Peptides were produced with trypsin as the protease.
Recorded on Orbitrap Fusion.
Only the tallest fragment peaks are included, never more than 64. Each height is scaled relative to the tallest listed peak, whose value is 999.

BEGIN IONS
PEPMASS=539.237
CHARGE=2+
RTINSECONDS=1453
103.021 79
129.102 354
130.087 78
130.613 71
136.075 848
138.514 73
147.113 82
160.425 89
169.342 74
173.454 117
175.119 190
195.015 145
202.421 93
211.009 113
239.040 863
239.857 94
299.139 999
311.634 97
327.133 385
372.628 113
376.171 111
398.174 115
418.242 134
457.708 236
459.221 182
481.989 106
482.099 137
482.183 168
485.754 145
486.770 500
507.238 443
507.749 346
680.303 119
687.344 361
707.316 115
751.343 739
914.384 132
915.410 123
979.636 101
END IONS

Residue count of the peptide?
Length: 8 residues.

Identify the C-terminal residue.
Lysine, K.

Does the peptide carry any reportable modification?
Yes, this peptide has oxidation on M4.

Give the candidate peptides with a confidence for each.
YYAM[Oxidation]DRDK 0.99

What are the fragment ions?
147.113	y1
418.242	y3
680.303	y5
751.343	y6
376.171	y6++
457.708	y7++
327.133	b2
398.174	b3
129.102	y1-H2O
130.087	y1-NH3
687.344	y6-CH4SO
299.139	a2
507.238	precursor-CH4SO++
136.075	imm(Y)

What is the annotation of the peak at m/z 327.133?
m/z 327.133 is b2: the first 2 residues (YY), charge 1+.